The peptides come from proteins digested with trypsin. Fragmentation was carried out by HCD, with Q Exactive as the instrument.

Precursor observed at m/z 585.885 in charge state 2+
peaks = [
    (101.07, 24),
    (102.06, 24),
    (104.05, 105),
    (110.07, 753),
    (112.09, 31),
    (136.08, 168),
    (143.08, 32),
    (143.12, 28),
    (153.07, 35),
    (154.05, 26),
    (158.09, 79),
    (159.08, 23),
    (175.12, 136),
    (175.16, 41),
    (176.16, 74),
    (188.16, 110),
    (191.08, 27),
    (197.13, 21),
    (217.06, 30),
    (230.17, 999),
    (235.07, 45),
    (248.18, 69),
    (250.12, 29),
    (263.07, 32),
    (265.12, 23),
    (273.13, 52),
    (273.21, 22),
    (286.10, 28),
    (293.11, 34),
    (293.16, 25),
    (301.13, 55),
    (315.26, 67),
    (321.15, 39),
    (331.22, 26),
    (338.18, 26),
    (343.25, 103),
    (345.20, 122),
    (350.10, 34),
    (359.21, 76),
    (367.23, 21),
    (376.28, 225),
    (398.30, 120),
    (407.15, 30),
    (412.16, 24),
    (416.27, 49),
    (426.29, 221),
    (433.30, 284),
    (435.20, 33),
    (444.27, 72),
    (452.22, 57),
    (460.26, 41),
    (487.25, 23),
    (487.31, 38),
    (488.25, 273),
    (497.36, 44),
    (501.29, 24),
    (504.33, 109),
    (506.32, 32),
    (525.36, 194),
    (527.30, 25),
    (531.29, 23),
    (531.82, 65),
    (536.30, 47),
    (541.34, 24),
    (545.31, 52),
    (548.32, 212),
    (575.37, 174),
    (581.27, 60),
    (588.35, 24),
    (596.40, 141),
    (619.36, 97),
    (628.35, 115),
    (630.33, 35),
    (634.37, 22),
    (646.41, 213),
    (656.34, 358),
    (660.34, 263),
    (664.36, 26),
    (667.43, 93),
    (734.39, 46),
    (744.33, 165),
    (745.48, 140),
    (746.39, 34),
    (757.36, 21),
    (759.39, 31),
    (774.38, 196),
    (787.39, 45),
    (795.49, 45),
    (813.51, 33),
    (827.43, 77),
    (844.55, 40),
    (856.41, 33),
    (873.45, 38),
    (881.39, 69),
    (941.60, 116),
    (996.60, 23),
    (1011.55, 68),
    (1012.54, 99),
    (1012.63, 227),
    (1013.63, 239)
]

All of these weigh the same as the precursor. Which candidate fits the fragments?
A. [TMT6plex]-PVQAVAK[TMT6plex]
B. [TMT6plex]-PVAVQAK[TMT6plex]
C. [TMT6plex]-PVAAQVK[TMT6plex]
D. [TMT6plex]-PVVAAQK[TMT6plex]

Option D: [TMT6plex]-PVVAAQK[TMT6plex]. Compare the matched b and y ions: 5 for A, 7 for B, 5 for C and 11 for D.

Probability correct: 0.99
Labelled peaks: 230.17 intact tag; 376.28 y1; 426.29 b2; 646.41 y4; 525.36 b3; 575.37 y3; 596.40 b4; 745.48 y5; 398.30 a2; 504.33 y2; 667.43 b5; 795.49 b6; 497.36 a3; 844.55 y6; 487.31 y2-NH3; 101.07 immonium Q